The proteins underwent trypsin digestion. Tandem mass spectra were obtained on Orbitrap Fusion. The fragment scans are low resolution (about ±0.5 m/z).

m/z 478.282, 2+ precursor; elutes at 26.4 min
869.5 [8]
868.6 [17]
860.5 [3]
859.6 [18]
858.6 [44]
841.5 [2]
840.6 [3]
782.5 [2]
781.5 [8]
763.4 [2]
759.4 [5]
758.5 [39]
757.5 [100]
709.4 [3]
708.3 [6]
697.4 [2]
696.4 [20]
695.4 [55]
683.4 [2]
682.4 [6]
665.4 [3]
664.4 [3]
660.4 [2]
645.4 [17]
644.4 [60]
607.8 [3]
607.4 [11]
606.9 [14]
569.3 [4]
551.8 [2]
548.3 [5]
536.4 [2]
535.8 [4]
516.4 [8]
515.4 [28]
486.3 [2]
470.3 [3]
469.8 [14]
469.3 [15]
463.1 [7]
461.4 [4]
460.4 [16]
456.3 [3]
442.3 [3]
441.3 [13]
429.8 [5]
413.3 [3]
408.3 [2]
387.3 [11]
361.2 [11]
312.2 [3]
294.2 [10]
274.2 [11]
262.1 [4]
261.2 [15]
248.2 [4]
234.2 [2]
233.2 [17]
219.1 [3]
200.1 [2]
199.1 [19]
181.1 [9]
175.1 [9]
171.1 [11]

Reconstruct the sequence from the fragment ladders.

Since the precursor at m/z 478.282 has charge 2+, its neutral mass is 954.549 Da.

The y ions, taken from the C-terminus, build up from water plus a proton (19.018):
y1 175.1: +156.1 = R
y2 274.2: +99.1 = V
y3 387.3: +113.1 = L/I
y4 515.4: +128.1 = K/Q
y5 644.4: +129.0 = E
y6 757.5: +113.1 = L/I
y7 858.6: +101.1 = T
Taking the last y ion from MH+ leaves 97.0 = P

b fragments, read from the N-terminus, starting with one proton (1.007):
b2 199.1: +198.1 = possibly P + T, or V + V
b3 312.2: +113.1 = L/I
b4 441.3: +129.1 = E
b5 569.3: +128.0 = K/Q
b6 682.4: +113.1 = L/I
b7 781.5: +99.1 = V
From the last b ion to the whole peptide (MH+ - H2O): 156.0 = R

The peptide in the match is PTIEQLVR, at 954.550 Da by calculation. Telling L from I or K from Q takes more than these masses.

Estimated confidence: almost certain
Assignments:
| m/z | ion |
|---|---|
| 175.1 | y1 +R |
| 274.2 | y2 +V |
| 387.3 | y3 +L |
| 515.4 | y4 +Q |
| 644.4 | y5 +E |
| 757.5 | y6 +I |
| 858.6 | y7 +T |
| 429.8 | y7²⁺ |
| 199.1 | b2 +PT |
| 312.2 | b3 +I |
| 441.3 | b4 +E |
| 569.3 | b5 +Q |
| 682.4 | b6 +L |
| 781.5 | b7 +V |
| 840.6 | y7-H2O |
| 181.1 | b2-H2O |
| 294.2 | b3-H2O |
| 664.4 | b6-H2O |
| 665.4 | b6-NH3 |
| 763.4 | b7-H2O |
| 171.1 | a2 |
| 413.3 | a4 |
| 469.3 | prec-H2O²⁺ |
| 442.3 | b4 isotope |
| 516.4 | y4 isotope |
| 645.4 | y5 isotope |
| 683.4 | b6 isotope |
| 758.5 | y6 isotope |
| 782.5 | b7 isotope |
| 859.6 | y7 isotope |